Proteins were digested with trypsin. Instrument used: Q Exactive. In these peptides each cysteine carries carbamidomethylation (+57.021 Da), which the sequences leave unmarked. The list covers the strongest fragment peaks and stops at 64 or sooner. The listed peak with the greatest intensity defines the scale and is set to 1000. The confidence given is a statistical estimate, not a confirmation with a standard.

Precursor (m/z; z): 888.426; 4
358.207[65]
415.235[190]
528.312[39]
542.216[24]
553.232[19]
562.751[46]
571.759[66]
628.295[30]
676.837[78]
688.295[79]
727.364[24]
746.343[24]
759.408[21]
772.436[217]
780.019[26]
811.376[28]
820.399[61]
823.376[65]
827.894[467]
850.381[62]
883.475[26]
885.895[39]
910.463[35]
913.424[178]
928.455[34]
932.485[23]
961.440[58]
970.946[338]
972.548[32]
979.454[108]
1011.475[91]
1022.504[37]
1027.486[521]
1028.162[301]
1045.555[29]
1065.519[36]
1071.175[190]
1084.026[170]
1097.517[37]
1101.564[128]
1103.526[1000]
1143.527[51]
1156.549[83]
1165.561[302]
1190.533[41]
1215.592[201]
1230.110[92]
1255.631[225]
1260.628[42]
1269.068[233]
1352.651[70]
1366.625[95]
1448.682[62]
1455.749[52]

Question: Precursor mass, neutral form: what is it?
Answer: It comes to 3549.675 Da, via (m/z − 1.00728) × 4.

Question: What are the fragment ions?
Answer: 358.207 is y3, 415.235 is y4, 528.312 is y5, 772.436 is y7, 1101.564 is y10, 1215.592 is y11, 1352.651 is y12, 676.837 is y12++, 727.364 is y13++, 820.399 is y14++, 913.424 is y16++, 970.946 is y17++, 1027.486 is y18++, 1084.026 is y19++, 1165.561 is y20++, 1028.162 is y26+++, 1071.175 is y27+++, 1103.526 is y28+++, 827.894 is y28++++, 1097.517 is b28+++, 883.475 is y8-H2O, 1156.549 is y20-H2O++, 1366.625 is b11-H2O, 688.295 is internal PEGQFE

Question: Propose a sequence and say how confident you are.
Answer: ELPEGQFEYKYIIDGEWTHNEAEPFIGPNK
Conf.: 0.99